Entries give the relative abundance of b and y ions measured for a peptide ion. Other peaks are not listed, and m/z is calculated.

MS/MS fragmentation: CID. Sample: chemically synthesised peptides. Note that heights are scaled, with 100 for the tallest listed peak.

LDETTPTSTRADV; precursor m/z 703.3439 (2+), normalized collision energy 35
229.12 2 b2
358.16 3 b3
423.72 2 y8(2+)
459.21 4 b4
460.25 6 y4
551.77 1 b10(2+)
560.26 15 b5
561.30 8 y5
587.29 3 b11(2+)
589.29 6 y11(2+)
644.80 11 b12(2+)
646.80 2 y12(2+)
648.33 6 y6
657.31 1 b6
749.38 2 y7
758.36 2 b7
845.39 2 b8
846.43 100 y8
946.44 1 b9
947.48 14 y9
1048.53 7 y10
1102.54 2 b10
1173.57 2 b11
1177.57 2 y11

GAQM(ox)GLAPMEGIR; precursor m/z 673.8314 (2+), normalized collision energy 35
257.12 2 b3
345.22 6 y3
404.16 6 b4
461.18 3 b5
472.26 1 y9(2+)
474.27 4 y4
545.77 3 y10(2+)
574.27 30 b6
605.31 3 y5
609.80 20 y11(2+)
645.30 68 b7
702.36 100 y6
773.40 65 y7
873.40 4 b9
886.48 7 y8
943.50 21 y9
1002.44 7 b10
1090.54 8 y10
1172.54 8 b12
1218.60 2 y11

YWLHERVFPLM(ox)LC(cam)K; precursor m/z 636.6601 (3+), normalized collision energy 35
307.14 2 y2
350.15 21 b2
389.20 5 y6(2+)
420.23 1 y3
443.22 8 b6(2+)
462.74 2 y7(2+)
463.23 4 b3
492.76 11 b7(2+)
512.27 1 y8(2+)
566.29 29 b8(2+)
567.26 7 y4
590.32 5 y9(2+)
600.29 6 b4
614.82 5 b9(2+)
654.84 11 y10(2+)
671.36 3 b10(2+)
680.35 2 y5
723.37 40 y11(2+)
729.34 2 b5
744.88 6 b11(2+)
777.40 27 y6
779.92 100 y12(2+)
801.42 3 b12(2+)
872.95 9 y13(2+)
881.43 6 b13(2+)
924.47 5 y7
984.51 3 b7
1131.57 4 b8

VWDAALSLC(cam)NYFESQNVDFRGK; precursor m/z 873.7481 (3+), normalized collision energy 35
286.15 5 b2
401.18 5 b3
472.22 3 b4
507.30 4 y4
525.77 1 y9(2+)
543.26 7 b5
590.29 1 y10(2+)
622.33 3 y5
656.34 12 b6
663.83 2 y11(2+)
743.37 4 b7
745.36 2 y12(2+)
802.38 9 y13(2+)
835.44 2 y7
856.46 7 b8
882.39 10 y14(2+)
938.94 33 y15(2+)
982.45 100 y16(2+)
1016.49 1 b9
1038.99 67 y17(2+)
1050.53 3 y9
1074.51 36 y18(2+)
1110.03 24 y19(2+)
1167.54 97 y20(2+)
1179.58 1 y10
1260.58 4 y21(2+)

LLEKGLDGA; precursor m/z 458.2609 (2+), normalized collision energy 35
147.08 3 y2
227.18 34 b2
262.10 4 y3
271.17 2 b5(2+)
327.71 1 b6(2+)
356.22 5 b3
385.23 3 b7(2+)
401.72 5 y8(2+)
413.74 50 b8(2+)
432.21 3 y5
484.31 2 b4
560.30 7 y6
654.42 12 b6
689.35 100 y7
769.45 12 b7
802.43 7 y8
826.47 3 b8

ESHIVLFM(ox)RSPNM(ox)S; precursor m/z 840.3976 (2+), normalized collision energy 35
354.14 32 b3
367.13 8 y3
427.68 8 y7(2+)
464.18 44 y4
467.22 40 b4
487.24 8 b8(2+)
501.21 8 y8(2+)
551.21 24 y5
557.75 8 y9(2+)
565.29 16 b9(2+)
566.29 72 b5
607.29 8 y10(2+)
608.81 28 b10(2+)
657.34 20 b11(2+)
663.83 8 y11(2+)
679.38 60 b6
707.31 64 y6
714.36 20 b12(2+)
732.36 72 y12(2+)
775.88 80 y13(2+)
787.88 48 b13(2+)
826.45 28 b7
854.35 24 y7
973.48 24 b8
1001.42 88 y8
1114.50 100 y9
1129.58 44 b9
1213.57 88 y10
1216.61 68 b10
1326.65 16 y11

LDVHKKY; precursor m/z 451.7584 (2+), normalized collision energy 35
182.08 12 y1
229.12 13 b2
288.17 6 y4(2+)
310.18 12 y2
328.19 4 b3
337.70 100 y5(2+)
361.22 54 b6(2+)
395.22 23 y6(2+)
438.27 14 y3
465.25 8 b4
575.33 23 y4
593.34 13 b5
674.40 18 y5
721.44 10 b6
789.43 5 y6

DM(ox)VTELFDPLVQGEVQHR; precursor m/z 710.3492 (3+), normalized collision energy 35
263.07 12 b2
312.18 1 y2
362.14 9 b3
363.19 2 y6(2+)
427.22 1 y7(2+)
440.24 2 y3
463.19 5 b4
476.75 2 y8(2+)
539.30 2 y4
581.82 15 y10(2+)
592.23 4 b5
639.33 7 y11(2+)
668.35 3 y5
725.37 5 y6
769.41 37 y13(2+)
833.93 41 y14(2+)
852.38 4 b7
853.43 8 y7
884.45 100 y15(2+)
933.99 70 y16(2+)
952.50 6 y8
1007.51 1 y17(2+)
1162.63 4 y10
1177.54 1 b10

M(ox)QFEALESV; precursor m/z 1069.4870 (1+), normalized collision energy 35
518.28 1 y5
552.21 8 b4
623.25 12 b5
647.32 2 y6
736.33 44 b6
794.39 8 y7
865.38 100 b7
922.45 2 y8
952.41 88 b8

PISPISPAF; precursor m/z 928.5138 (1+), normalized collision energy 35
298.18 15 b3
334.18 23 y3
395.23 7 b4
421.21 23 y4
508.31 16 b5
534.29 1 y5
595.34 68 b6
631.34 100 y6
692.40 6 b7
718.38 54 y7
763.43 37 b8

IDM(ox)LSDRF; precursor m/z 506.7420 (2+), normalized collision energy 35
166.09 18 y1
229.12 20 b2
262.63 11 y4(2+)
322.19 14 y2
376.15 38 b3
392.69 72 y6(2+)
424.20 44 b7(2+)
437.21 30 y3
450.20 18 y7(2+)
489.24 100 b4
524.25 87 y4
576.27 6 b5
637.33 60 y5
691.30 4 b6
784.37 38 y6
847.40 19 b7
899.39 17 y7

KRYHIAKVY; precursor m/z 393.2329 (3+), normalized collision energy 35
182.08 84 y1
281.15 26 y2
285.20 19 b2
293.17 94 b4(2+)
297.19 50 y5(2+)
349.71 100 b5(2+)
365.72 8 y6(2+)
385.23 16 b6(2+)
409.24 11 y3
447.25 8 y7(2+)
448.27 5 b3
449.27 84 b7(2+)
480.28 89 y4
498.81 95 b8(2+)
525.30 15 y8(2+)
585.33 21 b4
593.37 37 y5
698.41 6 b5
769.45 13 b6